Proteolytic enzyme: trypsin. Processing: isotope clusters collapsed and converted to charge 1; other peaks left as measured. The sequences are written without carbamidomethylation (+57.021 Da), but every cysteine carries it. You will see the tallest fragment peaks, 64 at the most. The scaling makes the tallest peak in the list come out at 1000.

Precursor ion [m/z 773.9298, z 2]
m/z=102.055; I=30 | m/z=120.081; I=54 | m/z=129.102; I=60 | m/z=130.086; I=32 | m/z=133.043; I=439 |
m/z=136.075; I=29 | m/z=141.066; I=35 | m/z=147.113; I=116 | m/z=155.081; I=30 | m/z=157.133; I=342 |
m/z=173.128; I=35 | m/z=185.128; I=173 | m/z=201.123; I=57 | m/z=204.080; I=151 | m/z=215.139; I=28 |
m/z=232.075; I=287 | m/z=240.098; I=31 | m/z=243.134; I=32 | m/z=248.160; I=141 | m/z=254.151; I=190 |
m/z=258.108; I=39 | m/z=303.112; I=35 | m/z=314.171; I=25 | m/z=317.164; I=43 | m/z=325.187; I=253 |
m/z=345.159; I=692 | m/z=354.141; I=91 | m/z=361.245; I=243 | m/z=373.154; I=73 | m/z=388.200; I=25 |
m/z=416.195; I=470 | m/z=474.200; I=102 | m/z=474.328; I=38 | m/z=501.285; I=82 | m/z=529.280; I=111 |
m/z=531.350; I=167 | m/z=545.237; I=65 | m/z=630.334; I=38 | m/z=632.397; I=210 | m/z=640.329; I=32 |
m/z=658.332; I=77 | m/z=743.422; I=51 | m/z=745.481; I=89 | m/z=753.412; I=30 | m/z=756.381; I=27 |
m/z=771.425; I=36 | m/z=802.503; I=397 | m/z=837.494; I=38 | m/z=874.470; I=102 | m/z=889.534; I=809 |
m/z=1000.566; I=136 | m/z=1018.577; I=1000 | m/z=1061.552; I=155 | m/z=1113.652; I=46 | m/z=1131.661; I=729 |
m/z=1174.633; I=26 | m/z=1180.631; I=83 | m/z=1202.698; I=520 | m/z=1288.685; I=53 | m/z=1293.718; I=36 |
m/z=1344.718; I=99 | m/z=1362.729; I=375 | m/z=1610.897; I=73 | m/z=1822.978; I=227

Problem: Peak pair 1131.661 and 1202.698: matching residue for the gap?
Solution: gap=71.037; residue=alanine (A); residue mass=71.037

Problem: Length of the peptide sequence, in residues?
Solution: Peptide length = 15 residues.

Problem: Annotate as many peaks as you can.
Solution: 1018.58 (y10) | 889.53 (y9) | 1131.66 (y11) | 345.16 (b3) | 1202.70 (y12) | 416.20 (b4) | 133.04 (C(cam) immonium) | 802.50 (y8) | 1362.73 (y13) | 157.13 (a2) | 232.08 (int. CA) | 361.25 (y3) | 632.40 (y6) | 185.13 (b2) | 531.35 (y5) | 204.08 (int. CA-CO) | 248.16 (y2) | 1000.57 (y10-H2O) | 147.11 (y1) | 529.28 (b5) | 474.20 (int. CALE) | 1344.72 (y13-H2O) | 745.48 (y7) | 501.29 (a5) | 129.10 (y1-H2O) | 1113.65 (y11-H2O) | 317.16 (a3) | 474.33 (y4) | 243.13 (int. LE) | 130.09 (y1-NH3) | 102.06 (E immonium) | 215.14 (int. LT) | 314.17 (int. ALE) | 388.20 (a4)

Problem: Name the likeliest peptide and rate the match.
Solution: AICALESGLTGILTK
Posterior probability: 0.99
Also possible: none in contention